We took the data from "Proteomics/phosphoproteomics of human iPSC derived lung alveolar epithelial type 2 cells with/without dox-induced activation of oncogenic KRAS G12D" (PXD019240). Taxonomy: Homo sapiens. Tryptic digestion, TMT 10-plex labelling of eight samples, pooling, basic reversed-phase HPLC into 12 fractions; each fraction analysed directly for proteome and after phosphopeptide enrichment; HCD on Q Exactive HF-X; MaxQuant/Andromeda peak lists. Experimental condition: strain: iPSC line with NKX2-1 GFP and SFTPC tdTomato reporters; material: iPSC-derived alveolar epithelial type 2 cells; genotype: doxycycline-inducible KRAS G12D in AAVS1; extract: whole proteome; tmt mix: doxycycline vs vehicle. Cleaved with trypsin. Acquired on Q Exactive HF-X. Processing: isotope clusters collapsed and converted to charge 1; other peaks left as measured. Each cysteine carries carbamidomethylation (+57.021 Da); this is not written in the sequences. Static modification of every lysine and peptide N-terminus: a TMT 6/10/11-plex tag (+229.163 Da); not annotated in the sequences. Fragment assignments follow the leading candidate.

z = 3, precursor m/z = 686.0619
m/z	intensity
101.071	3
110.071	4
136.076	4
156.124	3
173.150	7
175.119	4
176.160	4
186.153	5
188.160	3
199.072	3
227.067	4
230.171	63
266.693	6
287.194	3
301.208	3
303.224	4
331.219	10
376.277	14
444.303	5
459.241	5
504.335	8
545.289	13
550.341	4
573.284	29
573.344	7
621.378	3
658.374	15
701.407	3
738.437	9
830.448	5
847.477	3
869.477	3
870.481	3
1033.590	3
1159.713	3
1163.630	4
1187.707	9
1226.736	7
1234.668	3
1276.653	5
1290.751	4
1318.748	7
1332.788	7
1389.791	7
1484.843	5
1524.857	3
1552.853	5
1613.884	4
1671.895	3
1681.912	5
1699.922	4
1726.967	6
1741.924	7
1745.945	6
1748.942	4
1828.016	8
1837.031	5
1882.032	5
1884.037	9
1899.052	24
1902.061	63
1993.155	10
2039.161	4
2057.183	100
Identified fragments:
376.28: y1
504.34: y2
738.44: y4
869.48: y5
1226.74: y6
331.22: b1
444.30: b2
573.34: b3
701.41: b4
830.45: b5
1187.71: b6
1318.75: b7
1389.79: b8
1552.85: b9
303.22: a1
1159.71: a6
1290.75: a7
1524.86: a9
101.07: immonium Q
136.08: immonium Y
230.17: tag ion
Best match: TLEQEKMAYQK
Certainty: 0.99
Runners-up: none in contention
Molecular formula: C83[13C]12H157N18[15N]3O26S
Calculated monoisotopic mass: 2055.1643 Da
Explained intensity: 30%
Bonds covered: 10 of 10
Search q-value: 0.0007
Source protein: TBC1 domain family member 4 (TBC1D4, O60343)
Organism: Homo sapiens
Precursor neutral mass: 2055.164 Da